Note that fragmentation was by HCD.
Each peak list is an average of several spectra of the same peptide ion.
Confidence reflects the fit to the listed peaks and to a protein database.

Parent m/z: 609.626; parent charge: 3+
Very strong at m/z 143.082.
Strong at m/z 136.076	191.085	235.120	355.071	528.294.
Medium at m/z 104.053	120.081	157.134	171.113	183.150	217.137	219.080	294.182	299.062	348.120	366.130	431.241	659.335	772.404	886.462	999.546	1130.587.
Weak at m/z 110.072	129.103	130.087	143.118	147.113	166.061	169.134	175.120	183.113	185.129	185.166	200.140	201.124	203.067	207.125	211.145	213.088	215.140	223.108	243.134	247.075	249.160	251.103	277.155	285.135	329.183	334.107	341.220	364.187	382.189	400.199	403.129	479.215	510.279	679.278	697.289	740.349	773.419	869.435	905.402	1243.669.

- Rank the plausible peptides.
  SMDSYLMLNLMPHFK
Conf.: 99%

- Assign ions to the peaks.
  528.294: y4+ | 191.085: a2+ | 136.076: Imm-Y | 235.120: PH internal | 348.120: DSY-H2O internal | 886.462: y7+ | 999.546: y8+ | 366.130: DSY internal | 104.053: Imm-M | 431.241: y3+ | 219.080: b2+ | 120.081: Imm-F | 1130.587: y9+ | 294.182: y2+ | 659.335: y5+ | 479.215: DSYL internal | 251.103: SY internal | 110.072: Imm-H | 129.103: y1-H2O+ | 510.279: y4-H2O+ | 285.135: HF internal | 364.187: SYL internal | 223.108: SY-CO internal | 334.107: b3+ | 147.113: y1+ | 277.155: y2-NH3+ | 382.189: PHF internal | 207.125: PH-CO internal | 869.435: y7-NH3+ | 679.278: b6-H2O+ | 247.075: MD internal | 1243.669: y10+ | 203.067: DS internal | 130.087: y1-NH3+ | 341.220: LNL internal | 697.289: b6+ | 403.129: b4-H2O+

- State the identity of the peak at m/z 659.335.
  The peak at m/z 659.335 is assigned to y5+, which represents the last 5 residues (MPHFK), charge 1+.

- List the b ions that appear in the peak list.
  b2, b3 and b6.

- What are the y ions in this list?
  y1, y2, y3, y4, y5, y7, y8, y9 and y10.